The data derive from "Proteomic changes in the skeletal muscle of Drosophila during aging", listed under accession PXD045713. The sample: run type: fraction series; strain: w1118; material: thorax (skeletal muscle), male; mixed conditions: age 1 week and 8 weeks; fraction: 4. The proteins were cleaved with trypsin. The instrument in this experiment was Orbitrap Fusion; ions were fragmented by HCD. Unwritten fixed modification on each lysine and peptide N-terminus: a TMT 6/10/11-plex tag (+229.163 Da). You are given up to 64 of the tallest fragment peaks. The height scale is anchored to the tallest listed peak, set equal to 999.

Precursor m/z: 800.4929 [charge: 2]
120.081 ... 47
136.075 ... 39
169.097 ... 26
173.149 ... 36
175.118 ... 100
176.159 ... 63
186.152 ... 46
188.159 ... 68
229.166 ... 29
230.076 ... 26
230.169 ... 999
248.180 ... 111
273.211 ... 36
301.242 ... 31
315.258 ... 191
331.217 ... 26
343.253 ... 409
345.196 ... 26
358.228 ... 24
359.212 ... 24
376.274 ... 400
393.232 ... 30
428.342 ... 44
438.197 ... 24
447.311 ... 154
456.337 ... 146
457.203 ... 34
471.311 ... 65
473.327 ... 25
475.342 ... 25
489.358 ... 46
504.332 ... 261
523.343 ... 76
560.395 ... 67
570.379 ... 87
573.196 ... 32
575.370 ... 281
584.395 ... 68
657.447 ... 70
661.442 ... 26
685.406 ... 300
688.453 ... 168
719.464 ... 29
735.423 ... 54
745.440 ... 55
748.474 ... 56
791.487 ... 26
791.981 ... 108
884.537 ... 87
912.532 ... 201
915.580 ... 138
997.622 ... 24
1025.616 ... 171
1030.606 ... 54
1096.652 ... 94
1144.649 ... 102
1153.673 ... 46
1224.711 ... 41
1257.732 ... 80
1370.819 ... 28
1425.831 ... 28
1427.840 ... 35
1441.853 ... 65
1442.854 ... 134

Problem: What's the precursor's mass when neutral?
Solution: The expression (m/z − 1.00728) × 2 evaluates to 1598.971 Da.

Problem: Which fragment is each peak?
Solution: 376.274 (y1) | 447.311 (y2) | 504.332 (y3) | 575.370 (y4) | 688.453 (y5) | 915.580 (y7) | 1030.606 (y8) | 1144.649 (y9) | 1257.732 (y10) | 343.253 (b1) | 456.337 (b2) | 570.379 (b3) | 685.406 (b4) | 912.532 (b6) | 1025.616 (b7) | 1096.652 (b8) | 1153.673 (b9) | 1224.711 (b10) | 315.258 (a1) | 428.342 (a2) | 884.537 (a6) | 997.622 (a7) | 791.487 (p-H2O 2+) | 791.981 (p-NH3 2+) | 230.076 (ND internal) | 457.203 (INDN internal) | 230.169 (cleaved tag)

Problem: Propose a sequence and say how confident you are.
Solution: LINDNLLAGAK
Confidence: secure

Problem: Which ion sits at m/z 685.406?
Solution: The signal at m/z 685.406 is annotated b4: the first 4 residues (LIND), charge 1+.

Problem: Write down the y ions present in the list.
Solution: y1, y2, y3, y4, y5, y7, y8, y9 and y10.

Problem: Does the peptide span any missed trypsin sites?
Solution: No.